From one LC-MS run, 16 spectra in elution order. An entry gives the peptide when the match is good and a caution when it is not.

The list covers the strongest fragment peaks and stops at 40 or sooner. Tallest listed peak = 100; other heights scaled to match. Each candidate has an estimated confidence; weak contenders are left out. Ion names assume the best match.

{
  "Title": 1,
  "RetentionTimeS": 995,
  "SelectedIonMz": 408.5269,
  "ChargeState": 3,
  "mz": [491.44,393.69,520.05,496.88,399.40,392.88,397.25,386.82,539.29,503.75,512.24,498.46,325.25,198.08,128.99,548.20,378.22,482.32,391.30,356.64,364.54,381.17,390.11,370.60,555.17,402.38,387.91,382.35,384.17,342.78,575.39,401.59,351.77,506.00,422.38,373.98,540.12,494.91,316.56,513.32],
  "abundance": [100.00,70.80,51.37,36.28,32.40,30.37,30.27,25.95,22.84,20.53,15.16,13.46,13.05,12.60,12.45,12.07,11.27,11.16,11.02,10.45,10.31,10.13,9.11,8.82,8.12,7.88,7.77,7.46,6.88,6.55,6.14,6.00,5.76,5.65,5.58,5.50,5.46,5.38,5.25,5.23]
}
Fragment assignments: y5++ 325.25, b7++ 356.64, y3+ 381.17, b8++ 422.38, y9-H2O++ 482.32, y9++ 491.44, b9++ 503.75, y4+ 512.24, y4+ isotope 513.32, b10++ 539.29, y10++ 555.17, b6+ 575.39
Match: (+57.02)-GKGGSMHMYAK, low or GKGGSM(+57.02)HMYAK, very low or GK(+57.02)GGSMHMYAK, very low
Organism: Mus musculus

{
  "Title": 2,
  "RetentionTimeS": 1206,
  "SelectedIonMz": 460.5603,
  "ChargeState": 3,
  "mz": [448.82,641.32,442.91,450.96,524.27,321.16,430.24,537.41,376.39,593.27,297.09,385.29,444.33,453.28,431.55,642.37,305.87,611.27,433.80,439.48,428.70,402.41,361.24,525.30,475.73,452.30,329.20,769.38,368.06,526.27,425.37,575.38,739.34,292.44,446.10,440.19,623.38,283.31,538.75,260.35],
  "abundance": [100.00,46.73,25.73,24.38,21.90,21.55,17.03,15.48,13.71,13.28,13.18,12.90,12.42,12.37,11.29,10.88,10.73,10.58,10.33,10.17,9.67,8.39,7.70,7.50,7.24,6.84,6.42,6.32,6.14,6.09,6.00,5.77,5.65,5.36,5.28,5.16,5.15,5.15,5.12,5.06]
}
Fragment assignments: y7++ 321.16, y3+ 329.20, b7-H2O++ 361.24, y8-H2O++ 376.39, y8++ 385.29, y9++ 428.70, y4+ 430.24, b9++ 440.19, b4+ 453.28, b10++ 475.73, b5+ 524.27, b5+ isotope 525.30, b6-H2O+ 593.27, b6+ 611.27, y7+ 641.32, y7+ isotope 642.37, b7+ 739.34, y8+ 769.38
Match: HSLDASQGT(-18.01)ATGPR, fairly high
Theoretical neutral mass: 1378.6589 Da
Organism: Mus musculus
Order taken from the database: H1-D4, G8-T9, G12-R14

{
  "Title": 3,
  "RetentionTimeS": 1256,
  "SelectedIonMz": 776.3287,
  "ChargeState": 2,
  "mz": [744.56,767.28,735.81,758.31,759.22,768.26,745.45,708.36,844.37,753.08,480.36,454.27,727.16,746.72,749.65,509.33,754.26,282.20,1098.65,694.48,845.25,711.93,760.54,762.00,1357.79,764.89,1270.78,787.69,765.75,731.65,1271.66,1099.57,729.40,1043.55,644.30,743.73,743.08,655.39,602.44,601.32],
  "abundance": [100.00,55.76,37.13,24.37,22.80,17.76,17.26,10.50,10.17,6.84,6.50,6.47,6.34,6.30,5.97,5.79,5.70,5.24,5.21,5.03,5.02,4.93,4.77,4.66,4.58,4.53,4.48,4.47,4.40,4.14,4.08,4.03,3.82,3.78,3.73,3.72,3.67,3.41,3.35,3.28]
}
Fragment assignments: none
Match: no peptide assigned

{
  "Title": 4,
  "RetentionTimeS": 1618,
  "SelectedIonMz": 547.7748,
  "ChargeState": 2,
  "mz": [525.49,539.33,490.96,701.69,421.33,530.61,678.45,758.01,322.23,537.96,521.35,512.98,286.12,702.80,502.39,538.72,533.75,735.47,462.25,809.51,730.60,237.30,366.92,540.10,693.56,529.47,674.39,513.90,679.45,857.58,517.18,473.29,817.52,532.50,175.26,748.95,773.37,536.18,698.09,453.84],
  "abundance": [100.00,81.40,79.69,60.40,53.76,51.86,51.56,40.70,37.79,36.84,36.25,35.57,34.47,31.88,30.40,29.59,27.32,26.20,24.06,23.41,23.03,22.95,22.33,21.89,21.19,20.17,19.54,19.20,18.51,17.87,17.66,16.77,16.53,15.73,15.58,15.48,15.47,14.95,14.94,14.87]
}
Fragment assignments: y1+ 175.26, b3+ 286.12, y2+ 322.23, y3+ 421.33, y7++ 462.25, y8++ 490.96, b6+ 674.39, y5+ 678.45, y5+ isotope 679.45, b7+ 773.37, y6+ 809.51
Match: (+57.02)-GGNMKEVFR, fairly high
Theoretical neutral mass: 1093.5339 Da
Organism: Mus musculus
Order taken from the database: K5-E6

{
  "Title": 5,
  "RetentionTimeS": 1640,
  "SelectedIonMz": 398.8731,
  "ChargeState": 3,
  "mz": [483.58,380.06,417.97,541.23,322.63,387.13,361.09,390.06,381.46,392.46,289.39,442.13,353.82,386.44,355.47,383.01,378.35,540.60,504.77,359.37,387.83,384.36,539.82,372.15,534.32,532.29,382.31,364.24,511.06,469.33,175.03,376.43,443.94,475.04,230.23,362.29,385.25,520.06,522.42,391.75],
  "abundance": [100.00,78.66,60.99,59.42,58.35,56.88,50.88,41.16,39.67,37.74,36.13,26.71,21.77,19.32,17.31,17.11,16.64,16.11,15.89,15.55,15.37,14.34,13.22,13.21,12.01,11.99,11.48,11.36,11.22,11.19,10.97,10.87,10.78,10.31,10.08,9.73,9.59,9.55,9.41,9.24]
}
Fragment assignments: y1+ 175.03, y4++ 289.39, y7+++ 322.63, y5++ 353.82, b7++ 359.37, b4+ 361.09, y9+++ 380.06, y6++ 417.97, y7++ 483.58, b9++ 511.06, y8++ 541.23
Match: GGN(+0.98)MKEVFRR, fairly high
Theoretical neutral mass: 1193.5975 Da
Organism: Mus musculus
Order taken from the database: F8-R9

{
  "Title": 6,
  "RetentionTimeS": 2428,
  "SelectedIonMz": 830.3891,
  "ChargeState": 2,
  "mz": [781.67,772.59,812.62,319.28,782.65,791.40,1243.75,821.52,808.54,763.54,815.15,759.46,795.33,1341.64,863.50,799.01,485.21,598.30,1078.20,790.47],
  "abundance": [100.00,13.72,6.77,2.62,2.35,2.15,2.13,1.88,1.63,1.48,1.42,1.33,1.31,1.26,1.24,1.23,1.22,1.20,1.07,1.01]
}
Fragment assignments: y3+ 319.28, b5-H3PO4+ 485.21, b6-H3PO4+ 598.30, precursor-H3PO4++ 781.67, b13-H3PO4+ 1243.75, b13+ 1341.64
Match: SRTAS(+79.97)LTSAASIDGSR, low or S(+79.97)RTASLTSAASIDGSR, very low or SRT(+79.97)ASLTSAASIDGSR, very low

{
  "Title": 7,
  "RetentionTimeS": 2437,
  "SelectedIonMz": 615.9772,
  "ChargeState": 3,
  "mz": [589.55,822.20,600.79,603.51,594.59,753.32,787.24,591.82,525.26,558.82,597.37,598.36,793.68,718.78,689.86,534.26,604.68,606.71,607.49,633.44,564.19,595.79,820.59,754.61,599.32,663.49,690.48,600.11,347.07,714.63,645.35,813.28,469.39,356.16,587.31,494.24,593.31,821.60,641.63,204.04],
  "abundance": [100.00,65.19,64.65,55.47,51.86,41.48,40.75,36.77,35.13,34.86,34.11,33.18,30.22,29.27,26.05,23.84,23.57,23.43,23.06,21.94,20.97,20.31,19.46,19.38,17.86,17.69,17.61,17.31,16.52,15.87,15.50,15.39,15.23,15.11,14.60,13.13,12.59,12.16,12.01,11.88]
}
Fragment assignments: y2+ 204.04, y5+ 534.26, y6+ 633.44, y12++ 641.63, y13++ 689.86, y14++ 787.24, b14++ 822.20
Match: C(+57.02)LH(+57.02)PLASETFVSKDGK, very low or (+57.02)-C(+57.02)LHPLASETFVSKDGK, very low

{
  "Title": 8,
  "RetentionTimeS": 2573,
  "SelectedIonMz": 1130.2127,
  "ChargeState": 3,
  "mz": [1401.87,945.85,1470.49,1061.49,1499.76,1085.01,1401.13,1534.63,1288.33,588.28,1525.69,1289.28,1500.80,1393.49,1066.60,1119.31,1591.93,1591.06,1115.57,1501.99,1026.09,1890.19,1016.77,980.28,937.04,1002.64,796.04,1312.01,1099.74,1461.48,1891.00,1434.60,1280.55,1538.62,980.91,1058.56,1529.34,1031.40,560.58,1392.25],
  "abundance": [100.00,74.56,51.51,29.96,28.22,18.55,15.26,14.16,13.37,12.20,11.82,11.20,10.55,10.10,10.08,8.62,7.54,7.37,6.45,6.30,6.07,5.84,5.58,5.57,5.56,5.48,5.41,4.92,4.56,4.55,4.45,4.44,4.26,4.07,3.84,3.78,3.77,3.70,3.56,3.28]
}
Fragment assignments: b5+ 588.28, y15++ 796.04, y18++ 945.85, y30+++ 1085.01, y24++ 1288.33, y26-H2O++ 1392.25, y26++ 1401.13, b13+ 1499.76, b13+ isotope 1500.80, y28-H2O++ or y28-NH3++ 1525.69, y28++ 1534.63, y18+ 1890.19, y18+ isotope 1891.00
Match: HALEHPEPESEQN(+0.98)GLERPGSGRETPQPIPAQ, medium

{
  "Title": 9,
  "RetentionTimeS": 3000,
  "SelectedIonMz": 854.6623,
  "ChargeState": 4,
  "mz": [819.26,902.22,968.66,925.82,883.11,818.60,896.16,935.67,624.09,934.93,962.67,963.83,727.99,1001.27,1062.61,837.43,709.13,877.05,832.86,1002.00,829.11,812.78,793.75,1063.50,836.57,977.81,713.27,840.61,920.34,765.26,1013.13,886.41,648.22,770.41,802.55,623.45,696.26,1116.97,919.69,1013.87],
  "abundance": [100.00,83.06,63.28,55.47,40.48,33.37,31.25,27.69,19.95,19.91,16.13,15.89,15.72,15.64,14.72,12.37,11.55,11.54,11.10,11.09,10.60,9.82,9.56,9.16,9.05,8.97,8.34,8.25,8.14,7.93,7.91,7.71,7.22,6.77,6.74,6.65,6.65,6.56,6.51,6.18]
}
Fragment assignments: b9-NH3+ 696.26, b9+ 713.27, y16++ or y24+++ 727.99, b19-H2O++ 765.26, b10+ 770.41, y29+++ 883.11, y19++ 886.41, y30+++ 902.22, y31+++ 925.82, y20++ 934.93, y34+++ 1001.27, y22++ 1013.87, y23++ 1062.61
Match: GNDGAVGAAGPP(+15.99)GPTGPTGPP(+15.99)GFP(+15.99)GAVGAKGEAGP(+15.99)QGAR, very low

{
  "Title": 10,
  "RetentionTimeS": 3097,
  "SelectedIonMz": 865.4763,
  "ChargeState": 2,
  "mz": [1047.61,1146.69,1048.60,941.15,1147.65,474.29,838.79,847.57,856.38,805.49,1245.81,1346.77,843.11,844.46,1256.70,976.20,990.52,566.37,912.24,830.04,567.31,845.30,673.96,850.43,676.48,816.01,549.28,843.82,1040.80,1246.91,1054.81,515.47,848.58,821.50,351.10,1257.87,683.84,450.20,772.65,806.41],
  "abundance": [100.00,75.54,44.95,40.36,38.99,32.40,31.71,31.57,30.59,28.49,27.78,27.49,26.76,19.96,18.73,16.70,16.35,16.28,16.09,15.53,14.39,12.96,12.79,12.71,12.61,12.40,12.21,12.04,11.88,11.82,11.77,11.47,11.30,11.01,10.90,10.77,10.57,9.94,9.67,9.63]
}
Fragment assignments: y4+ 474.29, y9-H2O++ 515.47, b6-H2O+ 566.37, y12++ 673.96, y6+ 676.48, y7+ 805.49, y7+ isotope 806.41, y15++ 816.01, precursor-H2O++ 856.38, y8+ 990.52, y9+ 1047.61, y9+ isotope 1048.60, y10+ 1146.69, y10+ isotope 1147.65, y11+ 1245.81, y11+ isotope 1246.91, b12+ 1256.70, b12+ isotope 1257.87, y12+ 1346.77
Match: VGNLTVVGK(+57.02)ESDSVLR, low or VGNLTVVGKE(+57.02)SDSVLR, very low

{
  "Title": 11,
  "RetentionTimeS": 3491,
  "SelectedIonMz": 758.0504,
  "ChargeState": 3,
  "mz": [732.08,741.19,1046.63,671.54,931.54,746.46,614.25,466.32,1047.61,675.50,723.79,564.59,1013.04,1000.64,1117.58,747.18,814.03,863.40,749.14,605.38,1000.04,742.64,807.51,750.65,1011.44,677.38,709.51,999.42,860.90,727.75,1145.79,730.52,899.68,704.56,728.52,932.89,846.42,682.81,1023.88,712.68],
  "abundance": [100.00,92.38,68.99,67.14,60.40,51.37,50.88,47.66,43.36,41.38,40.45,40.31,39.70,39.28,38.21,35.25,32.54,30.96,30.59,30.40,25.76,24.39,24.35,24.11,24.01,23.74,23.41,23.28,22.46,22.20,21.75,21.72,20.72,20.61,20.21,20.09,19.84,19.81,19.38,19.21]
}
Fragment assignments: y8++ 466.32, b9++ 564.59, b10++ 614.25, b11++ 671.54, y17+++ 675.50, y12++ 730.52, b14++ 814.03, y14++ 863.40, y8+ 931.54, b8+ 999.42, y9+ 1046.63, y9+ isotope 1047.61, y10+ 1145.79
Match: FTGIKHEWQVN(+0.98)GLDDIKDR, fairly high
Theoretical neutral mass: 2271.1284 Da
Organism: Mus musculus
Order taken from the database: F1-T2, G3-K5, H6-E7, G12-D14, D15-R19

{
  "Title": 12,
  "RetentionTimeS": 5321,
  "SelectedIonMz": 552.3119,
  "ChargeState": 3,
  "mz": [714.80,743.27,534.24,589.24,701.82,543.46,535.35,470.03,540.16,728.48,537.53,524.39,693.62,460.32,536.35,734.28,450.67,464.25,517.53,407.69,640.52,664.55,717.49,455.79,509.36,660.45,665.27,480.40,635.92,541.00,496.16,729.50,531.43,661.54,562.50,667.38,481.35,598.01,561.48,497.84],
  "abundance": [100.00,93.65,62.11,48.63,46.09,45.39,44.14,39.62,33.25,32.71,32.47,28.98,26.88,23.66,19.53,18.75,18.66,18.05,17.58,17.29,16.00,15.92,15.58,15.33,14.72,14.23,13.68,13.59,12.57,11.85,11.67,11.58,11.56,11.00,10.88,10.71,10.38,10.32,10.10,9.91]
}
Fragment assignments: b7++ 407.69, b8++ 464.25, y8++ 470.03, y4+ 480.40, y9++ 543.46, y10++ 635.92, y11++ 693.62, b6+ 717.49, y6+ 728.48, y6+ isotope 729.50, y12++ 743.27
Match: GLVDK(+57.02)FPLFTAVYK, low or (+57.02)-GLVDKFPLFTAVYK, very low or GLVD(+57.02)KFPLFTAVYK, very low

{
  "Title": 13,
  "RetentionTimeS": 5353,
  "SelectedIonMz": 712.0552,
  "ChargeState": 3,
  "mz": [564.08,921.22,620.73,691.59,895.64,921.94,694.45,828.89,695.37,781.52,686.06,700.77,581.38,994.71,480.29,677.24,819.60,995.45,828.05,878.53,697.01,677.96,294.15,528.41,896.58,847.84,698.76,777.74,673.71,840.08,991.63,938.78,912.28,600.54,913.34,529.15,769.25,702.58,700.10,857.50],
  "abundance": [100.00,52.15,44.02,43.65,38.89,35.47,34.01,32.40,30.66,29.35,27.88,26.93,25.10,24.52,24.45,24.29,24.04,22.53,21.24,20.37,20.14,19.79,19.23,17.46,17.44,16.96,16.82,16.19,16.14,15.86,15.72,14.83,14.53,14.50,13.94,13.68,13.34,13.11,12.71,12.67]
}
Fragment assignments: y2+ 294.15, y4+ 480.29, b9++ 528.41, b10++ 564.08, y5+ 581.38, b11++ 620.73, y6+ 694.45, b14++ 777.74, y7+ 781.52, b15++ 828.05, y8-NH3+ 878.53, y8+ 895.64, y8+ isotope 896.58, b17-H2O++ 912.28, b17++ 921.22, y9-NH3+ 991.63, b18++ 994.71
Match: (+43.01)-RAVEKLSVEALNSLTGEFK, low or RAVEK(+43.01)LSVEALNSLTGEFK, very low

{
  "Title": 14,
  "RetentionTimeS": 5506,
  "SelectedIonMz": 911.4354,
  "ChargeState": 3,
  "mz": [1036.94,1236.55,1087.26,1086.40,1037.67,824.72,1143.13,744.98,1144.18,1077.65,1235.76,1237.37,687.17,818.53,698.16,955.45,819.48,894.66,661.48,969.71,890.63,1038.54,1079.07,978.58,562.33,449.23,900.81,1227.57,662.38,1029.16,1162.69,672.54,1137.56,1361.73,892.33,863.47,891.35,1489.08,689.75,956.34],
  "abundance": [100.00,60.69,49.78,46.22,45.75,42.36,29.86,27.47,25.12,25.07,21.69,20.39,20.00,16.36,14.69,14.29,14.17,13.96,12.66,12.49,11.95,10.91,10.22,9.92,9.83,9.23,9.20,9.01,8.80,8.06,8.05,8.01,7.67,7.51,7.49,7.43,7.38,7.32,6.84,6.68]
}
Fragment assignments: b3+ 449.23, b4+ 562.33, b5+ 661.48, y12-NH3++ 689.75, y12++ 698.16, b13++ 818.53, b6+ 824.72, y15++ 890.63, y17++ 1036.94, y18++ 1086.40, y20++ 1235.76, b20++ 1236.55
Match: YVWLVYEQEQPLSC(+57.02)DEPILSNK, carrying a sodium ion in place of a proton (+21.982 Da) at an undetermined site, low

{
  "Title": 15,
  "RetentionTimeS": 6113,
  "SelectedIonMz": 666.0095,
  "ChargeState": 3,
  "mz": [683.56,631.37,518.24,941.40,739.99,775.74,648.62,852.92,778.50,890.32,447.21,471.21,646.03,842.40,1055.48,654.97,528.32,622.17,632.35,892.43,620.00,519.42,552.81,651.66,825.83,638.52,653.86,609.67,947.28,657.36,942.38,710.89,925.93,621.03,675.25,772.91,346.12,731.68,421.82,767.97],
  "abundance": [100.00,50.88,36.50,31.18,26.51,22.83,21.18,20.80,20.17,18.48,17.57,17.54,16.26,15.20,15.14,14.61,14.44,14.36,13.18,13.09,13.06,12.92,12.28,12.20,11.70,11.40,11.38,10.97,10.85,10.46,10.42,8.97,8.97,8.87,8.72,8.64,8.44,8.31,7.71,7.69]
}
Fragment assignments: y4+ 346.12, b7++ 421.82, y5+ 447.21, b4+ 471.21, y6+ 518.24, y6+ isotope 519.42, y10++ 528.32, b9++ 552.81, b10++ 609.67, y7+ 631.37, y7+ isotope 632.35, b11++ 683.56, b12++ 739.99, y8+ 778.50, b14++ 825.83, b7+ 842.40, y9+ 892.43, b17++ 925.93, b8+ or y17++ 941.40, y10+ 1055.48
Match: (+43.01)-AKDINQEVYNFLATAGAK, very low or AK(+43.01)DINQEVYNFLATAGAK, very low

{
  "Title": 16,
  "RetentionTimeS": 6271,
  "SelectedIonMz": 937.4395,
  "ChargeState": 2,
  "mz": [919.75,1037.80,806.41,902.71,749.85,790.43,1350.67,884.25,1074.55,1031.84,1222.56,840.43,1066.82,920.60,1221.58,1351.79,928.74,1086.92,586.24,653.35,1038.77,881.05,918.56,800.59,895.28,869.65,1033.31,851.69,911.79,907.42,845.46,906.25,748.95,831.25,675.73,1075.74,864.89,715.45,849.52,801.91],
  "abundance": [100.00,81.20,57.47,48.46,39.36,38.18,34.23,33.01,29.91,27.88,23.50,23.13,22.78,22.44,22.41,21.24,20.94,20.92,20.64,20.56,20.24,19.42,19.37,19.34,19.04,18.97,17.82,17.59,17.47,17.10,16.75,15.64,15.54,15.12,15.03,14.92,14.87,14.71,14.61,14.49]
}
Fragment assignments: y6+ 653.35, b14++ 849.52, y15++ 851.69, precursor-H2O++ 928.74, b9+ 1074.55, b9+ isotope 1075.74, b10+ 1221.58, b11+ 1350.67, b11+ isotope 1351.79
Match: (+43.01)-ELTEEKETAFEFLSSA, very low

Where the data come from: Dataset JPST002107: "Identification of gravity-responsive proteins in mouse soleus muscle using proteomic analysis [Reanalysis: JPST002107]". The material is from Mus musculus. Recorded for this sample: strain: C57BL/6J; material: soleus muscle; treatment: hypergravity. The protease here was trypsin. Note that the instrument was LTQ Orbitrap Elite. Fragment tolerance: 0.5 m/z.